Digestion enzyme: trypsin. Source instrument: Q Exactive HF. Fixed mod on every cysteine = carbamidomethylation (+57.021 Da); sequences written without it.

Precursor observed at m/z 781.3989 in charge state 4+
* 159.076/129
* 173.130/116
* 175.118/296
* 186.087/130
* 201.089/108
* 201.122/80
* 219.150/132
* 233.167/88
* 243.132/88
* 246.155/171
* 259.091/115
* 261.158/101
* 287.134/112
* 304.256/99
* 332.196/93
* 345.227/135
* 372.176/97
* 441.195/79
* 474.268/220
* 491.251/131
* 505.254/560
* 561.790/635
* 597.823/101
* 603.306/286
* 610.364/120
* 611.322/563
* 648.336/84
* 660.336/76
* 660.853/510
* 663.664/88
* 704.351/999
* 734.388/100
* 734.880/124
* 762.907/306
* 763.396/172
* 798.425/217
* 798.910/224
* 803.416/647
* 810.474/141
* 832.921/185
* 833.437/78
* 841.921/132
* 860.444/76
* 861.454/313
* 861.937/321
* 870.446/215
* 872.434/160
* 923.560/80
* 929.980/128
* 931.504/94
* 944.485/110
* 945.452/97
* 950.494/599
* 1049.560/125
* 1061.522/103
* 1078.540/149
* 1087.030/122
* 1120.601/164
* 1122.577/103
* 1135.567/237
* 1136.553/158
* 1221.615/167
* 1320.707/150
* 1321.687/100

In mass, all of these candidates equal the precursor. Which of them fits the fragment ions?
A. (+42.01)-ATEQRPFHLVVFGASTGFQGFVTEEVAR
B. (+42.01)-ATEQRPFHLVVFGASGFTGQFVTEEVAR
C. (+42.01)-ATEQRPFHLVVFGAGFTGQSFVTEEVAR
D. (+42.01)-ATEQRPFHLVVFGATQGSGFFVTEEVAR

Answer B: (+42.01)-ATEQRPFHLVVFGASGFTGQFVTEEVAR.

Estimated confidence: near certain, 99%
Labelled peaks: int AS at 159.076, int VT-CO at 173.130, y1 at 175.118, int GQ at 186.087, int VT at 201.122, y2 at 246.155, int EE at 259.091, int TGQ at 287.134, y3 at 345.227, y4 at 474.268, b8++ at 505.254, b9++ at 561.790, y5 at 603.306, b10++ at 611.322, b11++ at 660.853, y6 at 704.351, b12++ at 734.388, b13++ at 762.907, b14++ at 798.425, y7 at 803.416, b15-H2O++ at 832.921, b15-NH3++ at 833.437, b15++ at 841.921, b16-H2O++ at 861.454, b16-NH3++ at 861.937, b16++ at 870.446, b7 at 872.434, y8 at 950.494, y9-NH3 at 1061.522, y9 at 1078.540, b20++ at 1087.030, b9 at 1122.577, y10 at 1135.567, b10 at 1221.615, b11 at 1320.707